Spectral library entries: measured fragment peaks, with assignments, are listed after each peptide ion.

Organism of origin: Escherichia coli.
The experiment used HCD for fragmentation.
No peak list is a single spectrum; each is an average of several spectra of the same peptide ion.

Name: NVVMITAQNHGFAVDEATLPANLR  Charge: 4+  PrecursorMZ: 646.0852
183.08 2
183.15 4 int(LP-CO)
185.13 5
185.16 12
186.12 45 a2
187.11 3 int(VD-CO)
187.14 7
197.13 3
199.18 8
200.14 4 int(NL-CO)
201.12 4
203.12 7 int(VM-CO)
211.14 3 int(LP)
213.16 7
214.12 27 b2
215.10 2 int(VD)
217.08 3 int(DE-CO)
217.14 6 int(MI-CO)
228.13 3 int(NL)
231.12 8 int(VM)
245.08 8 int(DE)
245.13 3 int(MI)
254.15 2
266.11 2
268.17 2
283.14 5 int(PAN)
285.19 2 a3
285.67 14 y5++
286.14 2 int(AVD)
288.20 3 y2
296.16 2 b3-NH3
313.19 22 b3
316.11 3 int(DEA)
368.23 2
399.15 3
402.25 4 y3
444.23 6 b4
473.28 9 y4
553.31 6 y5-NH3
557.31 2 b5
570.34 100 y5
683.42 9 y6
784.47 12 y7
855.51 4 y8
926.45 3
1042.48 3
1071.51 3
1099.56 3
1154.56 3
1171.56 4
1285.60 3
1324.59 4
1384.67 3
Match probability: 0.99